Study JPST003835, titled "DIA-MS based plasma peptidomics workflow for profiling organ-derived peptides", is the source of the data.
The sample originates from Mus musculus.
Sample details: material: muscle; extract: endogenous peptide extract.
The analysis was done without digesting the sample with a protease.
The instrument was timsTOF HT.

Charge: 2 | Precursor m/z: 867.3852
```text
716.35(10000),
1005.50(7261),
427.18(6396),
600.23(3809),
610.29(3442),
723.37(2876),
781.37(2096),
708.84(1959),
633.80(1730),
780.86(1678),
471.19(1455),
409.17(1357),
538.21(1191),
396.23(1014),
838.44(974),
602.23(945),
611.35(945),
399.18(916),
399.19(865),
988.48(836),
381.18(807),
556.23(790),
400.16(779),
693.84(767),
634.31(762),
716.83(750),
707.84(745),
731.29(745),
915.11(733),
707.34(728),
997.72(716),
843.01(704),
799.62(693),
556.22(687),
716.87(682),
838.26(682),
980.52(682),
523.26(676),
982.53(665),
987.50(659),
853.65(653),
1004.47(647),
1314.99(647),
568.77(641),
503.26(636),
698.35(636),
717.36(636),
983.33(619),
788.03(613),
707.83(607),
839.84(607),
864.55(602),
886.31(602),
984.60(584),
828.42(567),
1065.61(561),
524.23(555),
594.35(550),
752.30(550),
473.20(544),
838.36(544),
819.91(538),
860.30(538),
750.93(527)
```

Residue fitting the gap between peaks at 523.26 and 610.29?
A gap of 87.03 fits serine (S), residue mass 87.03.

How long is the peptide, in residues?
Number of residues: 15.

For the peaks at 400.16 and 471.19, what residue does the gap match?
gap=71.03; residue=alanine (A); residue mass=71.04

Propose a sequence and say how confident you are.
  (+42.01)-MEPAEEPGQISKDNF: 99%

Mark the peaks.
- 396.23: int(PGQI)
- 400.16: b3
- 427.18: int(EPAE)
- 471.19: b4
- 503.26: y9(2+)
- 523.26: y4
- 600.23: b5
- 610.29: y5
- 611.35: int(PGQISK)
- 707.34: y13-18(2+)
- 707.83: y13-17(2+)
- 707.84: y13-18(2+) M+1
- 716.35: y13(2+)
- 723.37: y6
- 780.86: y14(2+)
- 781.37: y14(2+) M+1
- 987.50: y9-18
- 988.48: y9-17
- 1005.50: y9

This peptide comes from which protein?
Protein phosphatase 1 regulatory subunit 3A (Ppp1r3a, Q99MR9), residues 1 to 15.

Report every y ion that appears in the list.
y4, y5, y6, y9, y13 and y14.